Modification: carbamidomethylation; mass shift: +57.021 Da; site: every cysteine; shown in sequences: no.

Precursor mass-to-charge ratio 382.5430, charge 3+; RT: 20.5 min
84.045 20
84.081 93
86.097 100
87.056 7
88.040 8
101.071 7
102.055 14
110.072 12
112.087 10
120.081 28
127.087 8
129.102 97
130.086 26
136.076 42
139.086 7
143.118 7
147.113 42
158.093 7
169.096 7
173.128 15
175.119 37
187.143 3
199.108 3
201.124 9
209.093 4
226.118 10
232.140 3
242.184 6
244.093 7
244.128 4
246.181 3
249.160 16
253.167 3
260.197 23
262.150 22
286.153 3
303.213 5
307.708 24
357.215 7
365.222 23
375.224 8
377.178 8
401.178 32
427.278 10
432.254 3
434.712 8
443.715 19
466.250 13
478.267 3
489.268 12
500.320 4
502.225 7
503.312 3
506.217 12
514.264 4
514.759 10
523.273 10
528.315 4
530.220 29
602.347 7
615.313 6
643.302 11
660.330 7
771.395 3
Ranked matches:
* REDELKDLK (prob. 99%)
Modifications: none
Chemical formula: C48H84N14O18
Precursor mass error: -1.4 ppm
Bond coverage: 7 of 8
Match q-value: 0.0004
Protein match: Myosin motor domain-containing protein (DPMN_026642, A0A9D4RDQ0)
Residues the ladder does not order: R1-E2
Fragment ions: 84.045: E-H2O immonium, 84.081: K-NH3 immonium, 86.097: L/I immonium, 88.040: D immonium, 102.055: E immonium, 112.087: R-NH3 immonium, 129.102: y1-H2O, 130.086: y1-NH3, 147.113: y1, 242.184: y2-H2O, 260.197: y2, 286.153: b2, 357.215: y3-H2O, 375.224: y3, 401.178: b3, 434.712: b7-H2O(2+), 443.715: b7(2+), 502.225: a4, 503.312: y4, 530.220: b4, 615.313: a5, 643.302: b5, 771.395: b6

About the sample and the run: The sample is from Dreissena polymorpha. The peptides come from proteins digested with trypsin. Measurements were performed with Q Exactive as the instrument.